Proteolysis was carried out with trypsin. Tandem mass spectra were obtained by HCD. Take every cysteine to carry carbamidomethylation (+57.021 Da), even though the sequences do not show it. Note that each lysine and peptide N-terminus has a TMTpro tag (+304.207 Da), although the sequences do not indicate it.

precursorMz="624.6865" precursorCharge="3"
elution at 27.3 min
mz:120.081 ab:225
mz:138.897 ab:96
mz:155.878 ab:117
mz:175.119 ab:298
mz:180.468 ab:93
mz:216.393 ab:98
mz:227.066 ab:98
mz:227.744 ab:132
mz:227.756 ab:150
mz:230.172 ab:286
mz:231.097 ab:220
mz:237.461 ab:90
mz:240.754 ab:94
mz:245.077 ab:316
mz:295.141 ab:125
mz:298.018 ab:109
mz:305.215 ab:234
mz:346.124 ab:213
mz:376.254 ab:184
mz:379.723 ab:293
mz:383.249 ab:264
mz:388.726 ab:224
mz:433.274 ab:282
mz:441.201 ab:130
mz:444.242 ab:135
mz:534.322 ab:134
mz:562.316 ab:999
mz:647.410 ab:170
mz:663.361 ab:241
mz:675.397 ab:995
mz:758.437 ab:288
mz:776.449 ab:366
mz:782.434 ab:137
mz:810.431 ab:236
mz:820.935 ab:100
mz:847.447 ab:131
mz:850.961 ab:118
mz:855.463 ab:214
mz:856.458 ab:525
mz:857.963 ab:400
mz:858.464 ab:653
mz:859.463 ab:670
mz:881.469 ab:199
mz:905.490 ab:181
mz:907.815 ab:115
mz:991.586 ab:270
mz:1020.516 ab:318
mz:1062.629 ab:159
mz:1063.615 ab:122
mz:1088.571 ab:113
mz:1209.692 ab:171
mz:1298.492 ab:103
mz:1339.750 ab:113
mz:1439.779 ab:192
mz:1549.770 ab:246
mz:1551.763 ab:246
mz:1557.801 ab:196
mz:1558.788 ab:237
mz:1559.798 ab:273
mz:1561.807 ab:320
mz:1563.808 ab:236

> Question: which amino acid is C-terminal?
Arginine, symbol R.

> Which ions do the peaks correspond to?
120.081 -> F immonium, 175.119 -> y1, 305.215 -> whole tag, 383.249 -> y4++, 433.274 -> b1, 534.322 -> b2, 647.410 -> y3-NH3, 663.361 -> b3, 782.434 -> a4, 810.431 -> b4, 881.469 -> b5, 991.586 -> y6, 1062.629 -> y7, 1209.692 -> y8, 1439.779 -> y10

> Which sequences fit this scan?
QTEFAPETGKR
Estimated probability: 99%

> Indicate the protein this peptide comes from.
ARL14 effector protein (ARL14EP, Q8N8R7), residues 160 to 170.

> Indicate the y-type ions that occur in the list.
y1, y4, y6, y7, y8 and y10.

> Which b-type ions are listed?
b1, b2, b3, b4 and b5.